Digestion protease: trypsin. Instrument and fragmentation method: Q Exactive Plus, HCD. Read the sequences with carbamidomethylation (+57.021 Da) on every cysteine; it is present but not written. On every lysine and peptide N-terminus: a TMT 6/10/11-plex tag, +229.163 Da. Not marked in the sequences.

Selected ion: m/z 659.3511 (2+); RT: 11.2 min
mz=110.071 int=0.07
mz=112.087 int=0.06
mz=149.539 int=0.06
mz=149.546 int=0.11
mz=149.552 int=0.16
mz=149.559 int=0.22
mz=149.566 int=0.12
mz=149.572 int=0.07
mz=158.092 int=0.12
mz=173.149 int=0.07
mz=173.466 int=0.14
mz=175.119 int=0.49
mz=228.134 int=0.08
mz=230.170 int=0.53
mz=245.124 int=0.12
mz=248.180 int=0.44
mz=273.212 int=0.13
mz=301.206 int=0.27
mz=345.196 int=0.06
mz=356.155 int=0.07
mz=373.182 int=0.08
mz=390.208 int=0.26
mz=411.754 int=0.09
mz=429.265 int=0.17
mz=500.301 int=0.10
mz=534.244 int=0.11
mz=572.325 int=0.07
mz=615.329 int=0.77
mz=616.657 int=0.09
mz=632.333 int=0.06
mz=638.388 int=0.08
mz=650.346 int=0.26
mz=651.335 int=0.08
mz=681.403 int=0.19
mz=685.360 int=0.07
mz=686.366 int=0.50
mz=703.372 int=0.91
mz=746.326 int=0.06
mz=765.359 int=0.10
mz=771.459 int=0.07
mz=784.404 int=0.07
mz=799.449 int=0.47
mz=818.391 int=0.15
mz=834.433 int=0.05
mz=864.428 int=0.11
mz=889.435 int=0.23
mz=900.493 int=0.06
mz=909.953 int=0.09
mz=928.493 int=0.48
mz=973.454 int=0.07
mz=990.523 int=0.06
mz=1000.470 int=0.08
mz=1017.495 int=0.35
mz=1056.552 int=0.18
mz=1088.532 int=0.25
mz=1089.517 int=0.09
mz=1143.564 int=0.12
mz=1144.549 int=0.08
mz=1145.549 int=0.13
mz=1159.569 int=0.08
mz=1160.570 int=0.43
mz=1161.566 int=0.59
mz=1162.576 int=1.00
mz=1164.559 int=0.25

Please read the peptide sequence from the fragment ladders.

For the precursor at m/z 659.3511 in charge state 2+, the neutral mass is 1316.688 Da.

Beginning at water plus a proton (19.018), read the y ions from the C-terminus:
y1 175.119: +156.101 = R
y3 390.208: +215.089 = a gap consistent with N + T, or Q + S
y5 632.333: +242.125 = a gap consistent with E + L/I
y6 703.372: +71.039 = A
y7 818.391: +115.019 = D
y8 889.435: +71.044 = A
y9 1017.495: +128.060 = Q
What remains between the final y ion and the whole peptide (MH+)? 300.20 = A with the terminal +229.16

We read the b series from the N-terminus, starting from a proton (1.007):
b1 301.206: +300.199 = A with the terminal +229.16
b2 429.265: +128.059 = Q
b3 500.301: +71.036 = A
b4 615.329: +115.028 = D
b5 686.366: +71.037 = A
b6 799.449: +113.083 = L/I
b7 928.493: +129.044 = E
b8 1056.552: +128.059 = Q
MH+ less water exceeds the last b ion by 243.13, corresponding to a gap consistent with R + S

From b 1056.552, y 175.119 and the neutral mass: 87.03 = S

Calculated mass 1316.689 Da; matched peptide AQADALEQSR. The masses do not tell L from I, so that choice is not read from the ladders.

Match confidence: very strong
Fragment ions: {"y1": 175.119, "y3": 390.208, "y5": 632.333, "y6": 703.372, "y7": 818.391, "y8": 889.435, "y9": 1017.495, "b1": 301.206, "b2": 429.265, "b3": 500.301, "b4": 615.329, "b5": 686.366, "b6": 799.449, "b7": 928.493, "b8": 1056.552, "y1-NH3": 158.092, "y2-NH3": 245.124, "y3-NH3": 373.182, "y6-H2O": 685.360, "y9-NH3": 1000.470, "a1": 273.212, "a6": 771.459, "a7": 900.493, "precursor-H2O^2+": 650.346, "imm. R-NH3": 112.087, "tag ion": 230.170}